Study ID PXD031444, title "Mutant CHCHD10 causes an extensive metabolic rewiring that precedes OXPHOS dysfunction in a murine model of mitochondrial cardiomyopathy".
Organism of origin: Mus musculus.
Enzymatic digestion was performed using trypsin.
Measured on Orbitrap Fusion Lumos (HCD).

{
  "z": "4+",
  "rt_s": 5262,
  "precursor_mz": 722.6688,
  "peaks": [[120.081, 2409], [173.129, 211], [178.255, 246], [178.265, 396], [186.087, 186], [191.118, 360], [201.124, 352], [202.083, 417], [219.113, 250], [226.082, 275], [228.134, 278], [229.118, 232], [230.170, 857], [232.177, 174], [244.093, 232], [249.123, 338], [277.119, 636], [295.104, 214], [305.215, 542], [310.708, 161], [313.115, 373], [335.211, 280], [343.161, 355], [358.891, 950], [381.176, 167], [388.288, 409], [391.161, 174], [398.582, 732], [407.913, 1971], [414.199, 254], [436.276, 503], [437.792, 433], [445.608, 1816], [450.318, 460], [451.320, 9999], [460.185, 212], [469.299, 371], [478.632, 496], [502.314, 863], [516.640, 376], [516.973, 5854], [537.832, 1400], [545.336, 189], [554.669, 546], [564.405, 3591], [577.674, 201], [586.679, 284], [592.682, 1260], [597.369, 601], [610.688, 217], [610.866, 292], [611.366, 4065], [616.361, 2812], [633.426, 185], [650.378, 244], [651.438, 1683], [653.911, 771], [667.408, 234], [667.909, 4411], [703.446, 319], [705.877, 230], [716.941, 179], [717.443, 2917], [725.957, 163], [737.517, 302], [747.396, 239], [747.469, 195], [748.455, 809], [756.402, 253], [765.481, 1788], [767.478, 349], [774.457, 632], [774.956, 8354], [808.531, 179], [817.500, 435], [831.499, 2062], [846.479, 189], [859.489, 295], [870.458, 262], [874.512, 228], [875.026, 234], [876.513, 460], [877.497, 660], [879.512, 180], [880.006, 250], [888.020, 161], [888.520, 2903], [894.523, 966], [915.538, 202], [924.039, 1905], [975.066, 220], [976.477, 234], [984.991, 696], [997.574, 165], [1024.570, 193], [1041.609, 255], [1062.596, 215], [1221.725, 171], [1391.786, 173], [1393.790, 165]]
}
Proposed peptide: [+304.2071]-K[+304.2071]HEAFLVDLNAFENSIK[+304.2071]
Reliability: 99%
PTMs: a TMTpro tag on the N-terminus, a TMTpro tag on K1 and a TMTpro tag on K17; Elemental formula: C114[13C]21H214N26[15N]6O36; Calculated mass: 2886.6425 Da; Precursor error: +1.2 ppm; Intensity explained: 83%; Bonds covered: 16 of 16; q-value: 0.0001; Stretches of unproven order: none
Ions assigned: 451.32 y1; 564.41 y2; 651.44 y3; 765.48 y4; 894.52 y5; 737.52 b1; 437.79 b2++; 502.31 b3++; 335.21 b3+++; 537.83 b4++; 358.89 b4+++; 1221.73 b5; 611.37 b5++; 407.91 b5+++; 667.91 b6++; 445.61 b6+++; 717.44 b7++; 478.63 b7+++; 774.96 b8++; 516.97 b8+++; 831.50 b9++; 554.67 b9+++; 888.52 b10++; 592.68 b10+++; 924.04 b11++; 616.36 b11+++; 997.57 b12++; 633.43 y3-H2O; 747.47 y4-H2O; 748.46 y4-NH3; 876.51 y5-H2O; 877.50 y5-NH3; 1024.57 y6-NH3; 879.51 b10-H2O++; 880.01 b10-NH3++; 173.13 internal SI-CO; 186.09 internal NA; 191.12 internal AF-CO; 201.12 internal SI; 202.08 internal NS; 219.11 internal AF; 226.08 internal EN-H2O; 228.13 internal LN; 229.12 internal DL; 244.09 internal EN; 249.12 internal FE-CO; 277.12 internal FE; 343.16 internal DLN; 391.16 internal FEN; 414.20 internal DLNA; 120.08 Imm-F; 305.22 cleaved tag